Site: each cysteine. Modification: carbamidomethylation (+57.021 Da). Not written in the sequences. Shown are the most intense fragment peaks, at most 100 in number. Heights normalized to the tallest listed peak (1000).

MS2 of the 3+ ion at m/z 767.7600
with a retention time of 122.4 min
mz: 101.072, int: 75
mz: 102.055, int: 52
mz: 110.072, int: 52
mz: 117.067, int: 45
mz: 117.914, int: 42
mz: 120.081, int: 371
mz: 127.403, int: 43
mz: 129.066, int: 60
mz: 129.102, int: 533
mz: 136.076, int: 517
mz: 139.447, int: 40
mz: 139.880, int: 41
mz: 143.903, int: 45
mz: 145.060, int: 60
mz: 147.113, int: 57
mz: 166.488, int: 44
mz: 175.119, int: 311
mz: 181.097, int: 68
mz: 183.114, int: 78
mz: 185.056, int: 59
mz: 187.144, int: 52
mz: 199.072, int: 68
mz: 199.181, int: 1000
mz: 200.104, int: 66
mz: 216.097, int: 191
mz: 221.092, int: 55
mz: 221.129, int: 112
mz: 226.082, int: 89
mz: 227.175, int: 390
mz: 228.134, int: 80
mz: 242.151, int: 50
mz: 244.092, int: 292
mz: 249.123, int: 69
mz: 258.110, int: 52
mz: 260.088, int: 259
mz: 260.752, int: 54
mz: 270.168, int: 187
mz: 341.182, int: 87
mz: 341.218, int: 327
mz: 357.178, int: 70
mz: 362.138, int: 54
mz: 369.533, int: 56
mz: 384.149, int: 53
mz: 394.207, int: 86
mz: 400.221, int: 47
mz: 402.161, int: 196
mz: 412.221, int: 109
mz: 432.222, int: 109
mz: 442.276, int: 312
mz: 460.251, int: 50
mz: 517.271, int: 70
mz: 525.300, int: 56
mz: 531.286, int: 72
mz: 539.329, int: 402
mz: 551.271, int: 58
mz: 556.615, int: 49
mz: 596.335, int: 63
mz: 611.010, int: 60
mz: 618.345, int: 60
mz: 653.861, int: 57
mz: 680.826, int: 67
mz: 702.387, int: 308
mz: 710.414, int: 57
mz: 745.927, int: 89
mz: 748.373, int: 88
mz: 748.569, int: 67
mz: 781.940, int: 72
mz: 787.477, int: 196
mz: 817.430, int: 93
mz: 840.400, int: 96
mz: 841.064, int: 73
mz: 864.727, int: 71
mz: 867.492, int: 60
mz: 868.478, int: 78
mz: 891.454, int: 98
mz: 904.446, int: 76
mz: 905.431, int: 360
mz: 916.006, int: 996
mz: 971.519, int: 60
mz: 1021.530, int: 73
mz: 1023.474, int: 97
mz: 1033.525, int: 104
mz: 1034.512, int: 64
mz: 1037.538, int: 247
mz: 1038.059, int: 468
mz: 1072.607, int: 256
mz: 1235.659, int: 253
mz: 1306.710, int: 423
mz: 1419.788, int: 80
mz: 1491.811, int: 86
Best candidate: IINEPTAAAIAYGLDKKVGAER isolated at M+1 (0.90)
Elemental formula: C102H170N28O32 | Theoretical neutral mass: 2299.2536 Da | Order not shown by the fragments: T6-A8, G13-D15, G19-E21
Matched peaks: y1 175.119; y4 432.222; y5 531.286; y7 787.477; y10 1072.607; y11 1235.659; y11²⁺ 618.345; y12 1306.710; y12²⁺ 653.861; y13 1419.788; y13²⁺ 710.414; y14²⁺ 745.927; y17²⁺ 867.492; y18²⁺ 916.006; y20²⁺ 1037.538; b2 227.175; b3 341.218; y19-H2O²⁺ 971.519; a2 199.181; int(GA-CO) 101.072; int(GA) 129.066; int(NE-CO) 216.097; int(YG) 221.092; int(NE-H2O) 226.082; int(IN) 228.134; int(NE) 244.092; int(GAE) 258.110; int(PTAA) 341.182; int(INE) 357.178; int(PTAAA) 412.221; int(PTAAAI) 525.300; immonium E 102.055; immonium Y 136.076

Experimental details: Sampled organism(s): Homo sapiens. Sample details: material: peripheral blood mononuclear cells; treatment: inflammatory stimulation plus dexamethasone; extract: nuclear proteins; method: Q Exactive LC-MS/MS. The proteins underwent trypsin digestion. The data were collected using HCD fragmentation.